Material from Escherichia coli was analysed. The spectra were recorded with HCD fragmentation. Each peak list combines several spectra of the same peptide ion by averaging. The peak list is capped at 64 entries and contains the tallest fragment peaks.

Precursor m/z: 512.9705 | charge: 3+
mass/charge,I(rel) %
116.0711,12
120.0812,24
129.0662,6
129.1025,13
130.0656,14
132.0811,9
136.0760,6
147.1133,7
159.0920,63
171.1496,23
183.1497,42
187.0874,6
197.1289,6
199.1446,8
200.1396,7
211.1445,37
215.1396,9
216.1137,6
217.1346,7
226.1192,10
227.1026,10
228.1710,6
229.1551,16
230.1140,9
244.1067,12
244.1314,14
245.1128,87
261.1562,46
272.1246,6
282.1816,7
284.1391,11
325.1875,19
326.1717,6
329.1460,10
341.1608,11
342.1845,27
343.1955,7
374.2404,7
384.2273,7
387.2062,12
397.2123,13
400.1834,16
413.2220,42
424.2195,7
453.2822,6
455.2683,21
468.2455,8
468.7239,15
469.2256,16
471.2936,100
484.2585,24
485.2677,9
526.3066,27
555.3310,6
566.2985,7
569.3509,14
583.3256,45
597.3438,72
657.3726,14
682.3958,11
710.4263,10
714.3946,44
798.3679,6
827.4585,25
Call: PIMAIAILGWPINK
Certainty: near certain, 99%
Chemical formula: C74H121N17O16S
Intensity explained: 55%
From protein: Selenide, water dikinase (selD, P16456)
Residues: 99-112
Fragment annotation: y1-H2O 129.10; y1 147.11; imm(W) 159.09; a2 183.15; b2 211.14; internal-GW-CO 216.11; internal-GW 244.11; y2-NH3 244.13; y2 261.16; internal-WP 284.14; internal-PIN 325.19; internal-GWP 341.16; b3 342.18; y3 374.24; internal-MAIA 387.21; b4 413.22; y4-H2O 453.28; y4 471.29; b5 526.31; a6 569.35; b6 597.34; y5 657.37; b7 710.43; y6 714.39